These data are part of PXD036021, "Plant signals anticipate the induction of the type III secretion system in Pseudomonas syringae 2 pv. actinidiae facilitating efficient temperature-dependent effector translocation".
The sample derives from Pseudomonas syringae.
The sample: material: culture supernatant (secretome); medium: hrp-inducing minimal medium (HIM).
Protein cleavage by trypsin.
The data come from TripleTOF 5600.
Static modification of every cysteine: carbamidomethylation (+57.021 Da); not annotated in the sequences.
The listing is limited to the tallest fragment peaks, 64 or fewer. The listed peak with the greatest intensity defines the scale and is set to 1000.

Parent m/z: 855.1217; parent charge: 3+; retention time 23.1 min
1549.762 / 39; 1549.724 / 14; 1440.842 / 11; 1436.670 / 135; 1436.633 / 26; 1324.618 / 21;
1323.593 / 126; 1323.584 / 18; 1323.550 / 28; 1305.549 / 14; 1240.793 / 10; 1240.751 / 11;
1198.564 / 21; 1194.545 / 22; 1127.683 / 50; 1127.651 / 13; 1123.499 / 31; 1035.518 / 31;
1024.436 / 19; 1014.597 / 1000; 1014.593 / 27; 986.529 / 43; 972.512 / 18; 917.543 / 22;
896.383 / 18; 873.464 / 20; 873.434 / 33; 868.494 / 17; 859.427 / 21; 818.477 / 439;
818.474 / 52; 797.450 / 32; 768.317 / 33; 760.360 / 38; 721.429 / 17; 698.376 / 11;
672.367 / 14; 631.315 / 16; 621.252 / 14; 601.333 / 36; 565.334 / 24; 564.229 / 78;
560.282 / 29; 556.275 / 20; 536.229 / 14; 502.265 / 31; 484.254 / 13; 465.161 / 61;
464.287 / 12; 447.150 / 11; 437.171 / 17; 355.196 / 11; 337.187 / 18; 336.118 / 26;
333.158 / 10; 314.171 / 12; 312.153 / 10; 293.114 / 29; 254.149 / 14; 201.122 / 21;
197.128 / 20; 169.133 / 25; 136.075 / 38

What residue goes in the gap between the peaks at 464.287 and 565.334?
Observed difference: 101.047. Matching residue: threonine (T). Residue mass: 101.048.

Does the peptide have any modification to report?
No modifications to list.

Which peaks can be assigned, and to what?
1014.597 y10; 818.477 y8; 1436.670 b13; 564.229 b5; 465.161 b4; 1127.683 y11; 1549.762 b14; 136.075 Imm-Y; 601.333 PGVTFV internal; 768.317 b7; 502.265 PGVTF internal; 1123.499 b10; 293.114 YE internal; 336.118 b3; 169.133 PV-CO internal; 565.334 y5; 1194.545 b11; 917.543 y9; 201.122 y2-NH3; 197.128 PV internal; 1024.436 b9; 1323.584 b12; 896.383 b8; 721.429 y7; 254.149 VPG internal; 621.252 b6; 314.171 AEL internal; 464.287 y4; 447.150 b4-H2O; 355.196 PGVT internal; 1440.842 y14; 333.158 GFQ internal

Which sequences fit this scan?
1) GDYEVGFQQVAELLPVPGVTFVAK (prob. 0.99)

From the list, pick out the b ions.
b3, b4, b5, b6, b7, b8, b9, b10, b11, b12, b13 and b14.